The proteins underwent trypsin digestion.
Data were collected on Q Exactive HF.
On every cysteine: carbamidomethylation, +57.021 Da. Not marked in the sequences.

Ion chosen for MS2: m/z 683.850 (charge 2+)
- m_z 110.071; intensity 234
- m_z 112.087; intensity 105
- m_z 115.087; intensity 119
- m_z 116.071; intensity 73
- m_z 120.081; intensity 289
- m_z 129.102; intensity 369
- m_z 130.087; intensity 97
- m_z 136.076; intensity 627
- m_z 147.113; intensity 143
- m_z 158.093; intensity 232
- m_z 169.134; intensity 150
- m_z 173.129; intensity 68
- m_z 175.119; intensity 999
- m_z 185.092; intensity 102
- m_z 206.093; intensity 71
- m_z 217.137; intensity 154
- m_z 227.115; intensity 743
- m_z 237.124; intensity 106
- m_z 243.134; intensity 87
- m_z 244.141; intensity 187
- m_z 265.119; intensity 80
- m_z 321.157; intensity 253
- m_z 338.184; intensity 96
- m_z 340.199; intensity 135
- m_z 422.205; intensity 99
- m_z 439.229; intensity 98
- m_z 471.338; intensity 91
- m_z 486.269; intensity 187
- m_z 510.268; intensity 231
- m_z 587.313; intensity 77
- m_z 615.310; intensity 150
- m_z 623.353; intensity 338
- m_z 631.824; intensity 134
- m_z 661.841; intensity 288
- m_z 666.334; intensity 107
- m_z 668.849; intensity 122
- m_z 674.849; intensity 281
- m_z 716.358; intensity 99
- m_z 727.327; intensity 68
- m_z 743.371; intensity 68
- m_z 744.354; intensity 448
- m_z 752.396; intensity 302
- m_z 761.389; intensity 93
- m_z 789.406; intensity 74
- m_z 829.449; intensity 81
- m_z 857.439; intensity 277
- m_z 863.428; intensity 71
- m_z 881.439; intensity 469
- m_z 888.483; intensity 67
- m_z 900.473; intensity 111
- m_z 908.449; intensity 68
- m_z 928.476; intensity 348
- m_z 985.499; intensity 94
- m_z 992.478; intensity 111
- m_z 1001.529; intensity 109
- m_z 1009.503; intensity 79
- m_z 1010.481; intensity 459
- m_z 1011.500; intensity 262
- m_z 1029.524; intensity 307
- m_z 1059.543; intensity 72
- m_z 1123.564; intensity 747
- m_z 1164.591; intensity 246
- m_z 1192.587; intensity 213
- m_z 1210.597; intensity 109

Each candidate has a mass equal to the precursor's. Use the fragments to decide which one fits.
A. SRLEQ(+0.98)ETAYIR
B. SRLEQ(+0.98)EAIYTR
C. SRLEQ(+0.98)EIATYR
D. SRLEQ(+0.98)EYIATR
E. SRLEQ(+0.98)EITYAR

Option: C; peptide: SRLEQ(+0.98)EIATYR. The b and y ion matches total 11 for A, 13 for B, 17 for C, 11 for D and 13 for E.

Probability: 99%
Matched peaks: [(112.087, "Imm-R-NH3"), (136.076, "Imm-Y"), (158.093, "y1-NH3"), (175.119, "y1"), (227.115, "b2-NH3"), (237.124, "internal TY-CO"), (243.134, "internal LE"), (244.141, "b2"), (265.119, "internal TY"), (321.157, "y2-NH3"), (338.184, "y2"), (340.199, "b3-NH3"), (422.205, "y3-NH3"), (439.229, "y3"), (486.269, "b4"), (510.268, "y4"), (587.313, "a5"), (615.310, "b5"), (623.353, "y5"), (631.824, "y10-NH3^2"), (674.849, "precursor-H2O^2"), (716.358, "a6"), (727.327, "b6-NH3"), (744.354, "b6"), (752.396, "y6"), (829.449, "a7"), (857.439, "b7"), (863.428, "y7-H2O"), (881.439, "y7"), (928.476, "b8"), (992.478, "y8-H2O"), (1001.529, "a9"), (1010.481, "y8"), (1029.524, "b9"), (1123.564, "y9"), (1164.591, "a10"), (1192.587, "b10")]